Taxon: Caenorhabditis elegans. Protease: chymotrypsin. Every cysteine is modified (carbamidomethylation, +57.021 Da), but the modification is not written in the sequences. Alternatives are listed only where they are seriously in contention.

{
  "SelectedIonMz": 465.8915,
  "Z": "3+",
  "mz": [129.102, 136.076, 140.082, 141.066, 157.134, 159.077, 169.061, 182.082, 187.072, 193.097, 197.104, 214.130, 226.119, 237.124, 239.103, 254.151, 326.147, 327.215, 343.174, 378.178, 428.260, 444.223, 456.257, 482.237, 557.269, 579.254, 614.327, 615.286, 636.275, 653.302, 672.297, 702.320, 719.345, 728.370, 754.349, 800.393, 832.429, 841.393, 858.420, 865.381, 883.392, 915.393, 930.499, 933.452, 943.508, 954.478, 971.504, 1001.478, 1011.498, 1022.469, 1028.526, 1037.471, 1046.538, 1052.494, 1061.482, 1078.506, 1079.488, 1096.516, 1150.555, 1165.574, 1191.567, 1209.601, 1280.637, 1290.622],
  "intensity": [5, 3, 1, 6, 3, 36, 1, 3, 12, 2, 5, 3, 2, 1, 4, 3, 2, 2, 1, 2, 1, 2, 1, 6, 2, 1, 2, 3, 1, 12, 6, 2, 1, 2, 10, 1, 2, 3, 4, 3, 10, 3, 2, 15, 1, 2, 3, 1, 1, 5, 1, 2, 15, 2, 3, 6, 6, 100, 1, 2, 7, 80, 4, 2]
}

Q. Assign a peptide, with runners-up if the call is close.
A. DAIGRETGNSRGY [secure, 99%]

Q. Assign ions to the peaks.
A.
mz,ion
1096.516,y10
1209.601,y11
159.077,a2
653.302,y6
187.072,b2
883.392,y8
754.349,y7
1078.506,y10-H2O
482.237,y4
1079.488,y10-NH3
1022.469,y9-NH3
239.103,y2
1280.637,y12
182.082,y1
136.076,imm. Y
214.130,internal GR
865.381,y8-H2O
378.178,y3-NH3
327.215,internal IGR
444.223,internal GRET
579.254,y5-NH3
636.275,y6-NH3
343.174,internal GRE
169.061,b2-H2O
800.393,b8
456.257,internal IGRE